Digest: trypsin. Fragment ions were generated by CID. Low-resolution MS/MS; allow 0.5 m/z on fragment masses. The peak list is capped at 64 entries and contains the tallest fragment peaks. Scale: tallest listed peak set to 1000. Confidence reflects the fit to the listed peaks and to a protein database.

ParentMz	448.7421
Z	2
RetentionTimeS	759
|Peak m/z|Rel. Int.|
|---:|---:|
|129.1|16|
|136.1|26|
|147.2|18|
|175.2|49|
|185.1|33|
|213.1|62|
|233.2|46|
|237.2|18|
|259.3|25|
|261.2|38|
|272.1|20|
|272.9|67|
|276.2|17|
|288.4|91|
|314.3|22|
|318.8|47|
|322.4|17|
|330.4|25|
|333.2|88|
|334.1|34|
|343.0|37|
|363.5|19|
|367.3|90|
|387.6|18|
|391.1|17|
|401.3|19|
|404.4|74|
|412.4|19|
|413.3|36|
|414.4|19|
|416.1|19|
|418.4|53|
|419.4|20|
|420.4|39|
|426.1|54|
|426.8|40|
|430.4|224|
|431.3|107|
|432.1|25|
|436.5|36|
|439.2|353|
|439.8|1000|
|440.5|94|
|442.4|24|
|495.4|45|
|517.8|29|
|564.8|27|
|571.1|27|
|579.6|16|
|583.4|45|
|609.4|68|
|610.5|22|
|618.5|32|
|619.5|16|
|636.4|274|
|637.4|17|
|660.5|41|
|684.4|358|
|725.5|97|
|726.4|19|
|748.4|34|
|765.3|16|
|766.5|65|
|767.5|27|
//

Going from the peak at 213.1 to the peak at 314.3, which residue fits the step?
Spacing 101.2 -> threonine (T), residue mass 101.0.

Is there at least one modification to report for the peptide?
No modifications to list.

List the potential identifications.
* VLTYGSEK [95%]

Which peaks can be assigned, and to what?
420.4 y4, 583.4 y5, 684.4 y6, 213.1 b2, 314.3 b3, 259.3 y2-NH3, 185.1 a2, 439.8 prec-H2O++, 136.1 Y immonium

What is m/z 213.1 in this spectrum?
The ion at m/z 213.1 is b2, corresponding to the first 2 residues (VL), charge 1+.

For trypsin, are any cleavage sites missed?
No.

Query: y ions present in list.
y4, y5 and y6.